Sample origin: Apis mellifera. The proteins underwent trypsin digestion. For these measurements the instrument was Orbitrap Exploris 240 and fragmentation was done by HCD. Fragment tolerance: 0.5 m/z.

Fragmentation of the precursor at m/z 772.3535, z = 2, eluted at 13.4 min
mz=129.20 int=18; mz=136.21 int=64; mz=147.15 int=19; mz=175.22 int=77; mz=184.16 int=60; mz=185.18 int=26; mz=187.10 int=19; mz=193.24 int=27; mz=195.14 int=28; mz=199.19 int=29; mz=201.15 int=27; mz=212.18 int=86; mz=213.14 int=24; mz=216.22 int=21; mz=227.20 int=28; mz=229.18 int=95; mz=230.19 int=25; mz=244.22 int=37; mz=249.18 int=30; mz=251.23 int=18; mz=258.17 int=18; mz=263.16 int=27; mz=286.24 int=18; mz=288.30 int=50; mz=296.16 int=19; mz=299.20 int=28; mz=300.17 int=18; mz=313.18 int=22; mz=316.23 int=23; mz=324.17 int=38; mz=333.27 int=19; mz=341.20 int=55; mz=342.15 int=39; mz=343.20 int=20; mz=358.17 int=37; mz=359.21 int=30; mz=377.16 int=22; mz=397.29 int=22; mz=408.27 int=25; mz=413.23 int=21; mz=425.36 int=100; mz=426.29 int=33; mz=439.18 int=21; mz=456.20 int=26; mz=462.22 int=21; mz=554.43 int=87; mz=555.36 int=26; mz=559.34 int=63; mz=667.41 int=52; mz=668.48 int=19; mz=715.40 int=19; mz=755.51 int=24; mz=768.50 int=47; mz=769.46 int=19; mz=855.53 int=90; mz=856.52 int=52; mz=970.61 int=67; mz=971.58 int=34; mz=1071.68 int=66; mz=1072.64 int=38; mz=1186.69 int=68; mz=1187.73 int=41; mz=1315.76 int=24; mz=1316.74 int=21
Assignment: NNEDTDSTIEHLR, firm
Mods: none; Theoretical neutral mass: 1542.6910 Da; Mass error: +0.9 ppm; Share of listed intensity explained: 58%; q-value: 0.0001; Precursor neutral mass: 1542.692 Da; Residues whose order the peaks leave open: none
Matched peaks: y1 = 175.22, a2 = 201.15, b2-NH3 = 212.18, b2 = 229.18, y2 = 288.30, b3-NH3 = 341.20, b3 = 358.17, y3-NH3 = 408.27, y3 = 425.36, y3 M+1 = 426.29, b4-NH3 = 456.20, y4 = 554.43, y4 M+1 = 555.36, y5 = 667.41, y5 M+1 = 668.48, y12^2 = 715.40, y6 = 768.50, y6 M+1 = 769.46, y7 = 855.53, y7 M+1 = 856.52, y8 = 970.61, y8 M+1 = 971.58, y9 = 1071.68, y9 M+1 = 1072.64, y10 = 1186.69, y10 M+1 = 1187.73, y11 = 1315.76, y11 M+1 = 1316.74